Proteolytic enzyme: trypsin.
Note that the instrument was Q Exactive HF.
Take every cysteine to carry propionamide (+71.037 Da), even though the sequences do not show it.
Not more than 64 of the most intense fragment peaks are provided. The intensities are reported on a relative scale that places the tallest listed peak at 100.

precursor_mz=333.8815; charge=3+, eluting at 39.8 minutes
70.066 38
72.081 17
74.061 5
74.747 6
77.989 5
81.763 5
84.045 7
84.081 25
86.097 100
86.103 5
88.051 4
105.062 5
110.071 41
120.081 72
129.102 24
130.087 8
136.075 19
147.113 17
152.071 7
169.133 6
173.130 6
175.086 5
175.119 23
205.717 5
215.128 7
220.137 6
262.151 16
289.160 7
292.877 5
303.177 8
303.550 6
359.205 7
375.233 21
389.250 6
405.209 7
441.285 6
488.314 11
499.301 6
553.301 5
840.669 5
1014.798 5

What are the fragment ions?
175.119 -> y1, 262.151 -> y2, 375.233 -> y3, 488.314 -> y4, 441.285 -> b4, 84.045 -> Q-NH3 immonium, 84.081 -> K-NH3 immonium, 86.097 -> L/I immonium

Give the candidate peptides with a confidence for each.
KLQAALISR
Match confidence: almost certain

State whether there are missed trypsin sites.
Uncut after K1; total 1.